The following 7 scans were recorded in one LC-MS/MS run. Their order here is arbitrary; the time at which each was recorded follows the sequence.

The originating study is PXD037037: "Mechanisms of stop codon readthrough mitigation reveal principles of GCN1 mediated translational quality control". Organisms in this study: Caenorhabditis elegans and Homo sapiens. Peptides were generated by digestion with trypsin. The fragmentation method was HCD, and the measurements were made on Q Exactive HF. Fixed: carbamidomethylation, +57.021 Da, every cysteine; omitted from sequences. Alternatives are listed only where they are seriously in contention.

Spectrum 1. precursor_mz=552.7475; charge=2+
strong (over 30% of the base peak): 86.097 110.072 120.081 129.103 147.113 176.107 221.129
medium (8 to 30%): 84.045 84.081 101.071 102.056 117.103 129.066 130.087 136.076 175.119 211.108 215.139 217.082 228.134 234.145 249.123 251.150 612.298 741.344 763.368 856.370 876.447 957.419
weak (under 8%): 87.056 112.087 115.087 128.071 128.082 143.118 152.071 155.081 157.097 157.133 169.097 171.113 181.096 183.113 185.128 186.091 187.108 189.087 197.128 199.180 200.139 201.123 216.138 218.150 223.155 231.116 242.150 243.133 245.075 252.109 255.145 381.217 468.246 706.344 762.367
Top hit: FTDEGSSFSK
Confidence: 0.99
Explained peaks: 120.081: Imm-F; 221.129: a2; 129.103: y1-H2O; 147.113: y1; 84.081: Imm-K-NH3; 856.370: y8; 130.087: y1-NH3; 102.056: Imm-E; 612.298: y6; 84.045: Imm-E-H2O; 234.145: y2; 741.344: y7; 957.419: y9; 249.123: b2; 381.217: y3; 468.246: y4; 231.116: b2-H2O; 216.138: y2-H2O
Eluted at 38.8 min

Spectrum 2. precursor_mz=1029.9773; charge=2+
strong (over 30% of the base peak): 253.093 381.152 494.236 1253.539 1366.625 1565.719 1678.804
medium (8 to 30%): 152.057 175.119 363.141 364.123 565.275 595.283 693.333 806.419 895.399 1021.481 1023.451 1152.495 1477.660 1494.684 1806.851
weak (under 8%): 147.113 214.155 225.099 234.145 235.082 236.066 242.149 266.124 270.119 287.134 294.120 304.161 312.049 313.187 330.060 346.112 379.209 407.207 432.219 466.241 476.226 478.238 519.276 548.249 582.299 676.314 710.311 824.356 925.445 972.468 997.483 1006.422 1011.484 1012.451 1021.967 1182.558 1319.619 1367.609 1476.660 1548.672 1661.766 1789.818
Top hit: DHQIAQLTEQANDYQER
Confidence: 0.99
Explained peaks: 381.152: b3; 253.093: b2; 1565.719: y13; 1253.539: y10; 494.236: b4; 1366.625: y11; 1678.804: y14; 595.283: y4; 1494.684: y12; 565.275: b5; 693.333: b6; 175.119: y1; 1023.451: y8; 363.141: b3-H2O; 1806.851: y15; 1152.495: y9; 1477.660: y12-NH3; 895.399: y7; 806.419: b7; 364.123: b3-NH3; 824.356: y6; 225.099: a2; 242.149: internal QI; 466.241: a4; 313.187: internal QIA; 476.226: b4-H2O; 214.155: internal QI-CO; 1006.422: y8-NH3; 432.219: y3; 266.124: internal HQ; 1476.660: y12-H2O; 235.082: b2-H2O; 1661.766: y14-NH3; 548.249: b5-NH3; 972.468: y16++; 379.209: internal HQI; 304.161: y2; 710.311: y5; 287.134: y2-NH3
Eluted at 74.0 min

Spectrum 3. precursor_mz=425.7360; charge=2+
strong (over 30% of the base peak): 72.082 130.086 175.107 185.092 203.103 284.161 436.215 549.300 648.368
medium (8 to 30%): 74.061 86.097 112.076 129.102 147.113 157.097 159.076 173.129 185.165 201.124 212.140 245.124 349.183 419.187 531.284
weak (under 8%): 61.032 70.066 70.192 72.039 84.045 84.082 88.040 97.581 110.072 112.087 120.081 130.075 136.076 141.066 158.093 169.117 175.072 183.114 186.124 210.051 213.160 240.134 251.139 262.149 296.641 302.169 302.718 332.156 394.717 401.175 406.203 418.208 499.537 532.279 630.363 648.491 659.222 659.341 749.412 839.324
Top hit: TTVLSSSR
Confidence: 0.99
Explained peaks: 549.300: y5; 436.215: y4; 648.368: y6; 175.107: a2; 185.092: b2-H2O; 72.082: Imm-V; 203.103: b2; 284.161: b3-H2O; 173.129: internal TV-CO; 86.097: Imm-L/I; 185.165: internal VL-CO; 74.061: a1; 349.183: y3; 201.124: internal TV; 245.124: y2-NH3; 531.284: y5-H2O; 419.187: y4-NH3; 213.160: internal VL; 158.093: y1-NH3; 262.149: y2; 749.412: y7; 332.156: y3-NH3; 630.363: y6-H2O; 112.087: Imm-R-NH3; 183.114: internal TV-H2O; 302.169: b3; 418.208: y4-H2O; 175.072: internal SS
Eluted at 21.1 min

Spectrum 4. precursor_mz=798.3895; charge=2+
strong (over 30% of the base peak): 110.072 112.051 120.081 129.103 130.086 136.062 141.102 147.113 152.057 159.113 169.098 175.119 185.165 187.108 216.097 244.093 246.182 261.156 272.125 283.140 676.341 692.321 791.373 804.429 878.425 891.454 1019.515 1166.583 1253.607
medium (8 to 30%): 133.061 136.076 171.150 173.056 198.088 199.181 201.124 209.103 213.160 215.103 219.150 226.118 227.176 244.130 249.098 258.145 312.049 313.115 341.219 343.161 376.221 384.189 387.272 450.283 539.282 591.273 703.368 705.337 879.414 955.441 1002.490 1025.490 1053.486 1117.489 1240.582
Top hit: VDQSFQSTSNDVIR
Confidence: 0.99
Explained peaks: 120.081: Imm-F; 891.454: y8; 175.119: y1; 1019.515: y9; 1253.607: y11; 1166.583: y10; 187.108: a2; 804.429: y7; 1002.490: y9-NH3; 387.272: y3; 215.103: b2; 343.161: b3; 703.368: y6
Eluted at 69.1 min

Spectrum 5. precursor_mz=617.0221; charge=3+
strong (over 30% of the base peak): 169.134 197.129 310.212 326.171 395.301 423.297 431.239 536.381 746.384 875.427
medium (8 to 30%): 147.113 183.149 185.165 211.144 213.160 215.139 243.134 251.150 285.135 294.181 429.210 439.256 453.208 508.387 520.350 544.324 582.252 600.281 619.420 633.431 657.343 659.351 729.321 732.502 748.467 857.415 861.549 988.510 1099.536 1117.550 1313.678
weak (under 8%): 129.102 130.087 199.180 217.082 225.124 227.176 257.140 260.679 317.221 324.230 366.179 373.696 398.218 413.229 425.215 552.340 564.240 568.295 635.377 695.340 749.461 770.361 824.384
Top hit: LPVLLPVELESDIHFK
Confidence: 0.95
Not ruled out: PLVLLPVELESDIHFK, probability 0.05
Explained peaks, assuming the first: 310.212: b3; 423.297: b4; 197.129: internal PV; 169.134: internal PV-CO; 536.381: b5; 746.384: y6; 431.239: y3; 875.427: y7; 326.171: internal PVE; 395.301: a4; 211.144: b2; 294.181: y2; 544.324: y4; 988.510: y8; 1117.550: y9; 183.149: a2; 1313.678: y11; 215.139: internal EL-CO; 439.256: internal LPVE; 285.135: internal HF; 508.387: a5; 213.160: internal VL; 453.208: internal SDIH; 657.343: y11++; 243.134: internal EL; 857.415: y7-H2O; 861.549: b8; 429.210: y7-H2O++; 1099.536: y9-H2O; 659.351: y5; 185.165: internal VL-CO; 147.113: y1; 732.502: b7; 619.420: internal PVLLPV; 520.350: internal PVLLP; 251.150: internal IH; 633.431: b6; 217.082: internal ES; 199.180: internal LL-CO; 129.102: y1-H2O; 257.140: internal HF-CO; 130.087: y1-NH3; 366.179: internal DIH; 227.176: internal LL; 398.218: internal IHF; 225.124: internal EL-H2O; 568.295: internal PVELE; 373.696: y6++; 413.229: y3-H2O; 324.230: internal LLP
Eluted at 142.6 min

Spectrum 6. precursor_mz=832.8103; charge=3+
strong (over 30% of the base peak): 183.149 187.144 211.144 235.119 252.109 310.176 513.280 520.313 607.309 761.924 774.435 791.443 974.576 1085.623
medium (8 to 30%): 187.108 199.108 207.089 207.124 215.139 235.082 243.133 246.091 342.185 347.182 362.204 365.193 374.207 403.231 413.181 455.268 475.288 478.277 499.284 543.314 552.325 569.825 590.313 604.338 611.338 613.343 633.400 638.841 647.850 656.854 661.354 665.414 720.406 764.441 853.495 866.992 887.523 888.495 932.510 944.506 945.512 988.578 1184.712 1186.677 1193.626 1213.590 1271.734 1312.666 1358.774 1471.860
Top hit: HNLLEIAPHLSSPLPIMLPIYK
Confidence: 0.99
Explained peaks: 520.313: y4; 252.109: b2; 513.280: b9++; 310.176: y2; 791.443: b7; 211.144: internal PL; 183.149: internal PL-CO; 974.576: y8; 235.119: internal PH; 761.924: b14++; 207.124: internal PH-CO; 215.139: internal LE-CO; 347.182: b3-H2O; 365.193: b3; 1184.712: y10; 342.185: internal PIM; 720.406: b6; 866.992: b16++; 1358.774: y12; 647.850: b12-H2O++; 478.277: b4; 455.268: internal LPIM; 633.400: y5; 656.854: b12++; 888.495: b8; 235.082: b2-NH3; 764.441: y6; 374.207: y6-NH3++; 1271.734: y11; 569.825: b10++; 552.325: internal PLPIM; 853.495: y15++; 613.343: b11++; 932.510: b17++; 1471.860: y13; 243.133: internal LE; 604.338: b11-H2O++
Eluted at 142.8 min

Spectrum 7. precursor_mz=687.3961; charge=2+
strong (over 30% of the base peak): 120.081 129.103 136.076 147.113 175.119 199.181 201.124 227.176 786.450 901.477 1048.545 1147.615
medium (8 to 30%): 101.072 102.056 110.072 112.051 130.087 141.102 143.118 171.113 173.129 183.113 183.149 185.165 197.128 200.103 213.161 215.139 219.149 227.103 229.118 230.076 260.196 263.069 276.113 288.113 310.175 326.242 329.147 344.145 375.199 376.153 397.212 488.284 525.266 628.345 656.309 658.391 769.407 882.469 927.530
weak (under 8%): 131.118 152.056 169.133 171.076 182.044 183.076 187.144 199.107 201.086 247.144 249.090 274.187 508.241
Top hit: ILVFDQGLIAER
Confidence: 0.99
Explained peaks: 227.176: b2; 199.181: a2; 120.081: Imm-F; 1048.545: y9; 175.119: y1; 1147.615: y10; 901.477: y8; 786.450: y7; 658.391: y6; 375.199: y3; 219.149: internal VF-CO; 101.072: Imm-Q; 185.165: internal LV-CO; 102.056: Imm-E; 213.161: internal LV; 488.284: y4; 171.113: internal GL; 326.242: b3; 143.118: internal GL-CO; 201.086: internal AE; 183.076: internal AE-H2O; 247.144: internal VF
Eluted at 139.3 min